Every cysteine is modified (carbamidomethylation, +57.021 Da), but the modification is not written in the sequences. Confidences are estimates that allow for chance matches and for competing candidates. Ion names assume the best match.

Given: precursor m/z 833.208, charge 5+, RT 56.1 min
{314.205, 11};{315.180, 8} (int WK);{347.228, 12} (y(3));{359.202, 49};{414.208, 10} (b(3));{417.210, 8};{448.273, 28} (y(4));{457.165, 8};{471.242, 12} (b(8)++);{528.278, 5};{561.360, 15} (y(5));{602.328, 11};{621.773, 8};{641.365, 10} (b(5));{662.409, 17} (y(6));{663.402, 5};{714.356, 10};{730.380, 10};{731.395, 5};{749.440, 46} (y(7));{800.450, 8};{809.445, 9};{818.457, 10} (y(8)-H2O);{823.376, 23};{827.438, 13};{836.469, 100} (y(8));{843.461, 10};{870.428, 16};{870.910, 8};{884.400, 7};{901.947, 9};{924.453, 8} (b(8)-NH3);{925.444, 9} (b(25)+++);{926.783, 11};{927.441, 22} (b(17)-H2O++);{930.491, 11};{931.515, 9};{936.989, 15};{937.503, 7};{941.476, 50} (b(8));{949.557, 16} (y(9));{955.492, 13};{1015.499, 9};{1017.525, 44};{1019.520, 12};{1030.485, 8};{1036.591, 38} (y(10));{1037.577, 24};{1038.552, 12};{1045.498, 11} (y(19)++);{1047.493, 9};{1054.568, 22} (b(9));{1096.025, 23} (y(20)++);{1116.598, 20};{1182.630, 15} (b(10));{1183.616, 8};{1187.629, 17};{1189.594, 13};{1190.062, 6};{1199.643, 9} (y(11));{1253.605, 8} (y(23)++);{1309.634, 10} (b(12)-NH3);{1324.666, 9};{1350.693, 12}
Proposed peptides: {"VQWKVDNALQSGNSQESVTEQDSKDSTYSLSSTLTLSK via the M+1 peak": "85%"}
Monoisotopic mass: 4160.0033 Da
Intensity explained: 50%
Backbone bonds with an ion: 18 of 37
Order not shown by the fragments: V1-W3, K4-V5, D6-A8, S11-Q15, E16-V18, E20-D25, S26-T27, L36-K38

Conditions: Sample from Homo sapiens. Sample details: material: urine; method: MStern blot, Q Exactive, 75 min gradient, DDA. Enzyme used for proteolysis: trypsin. Acquired with HCD fragmentation.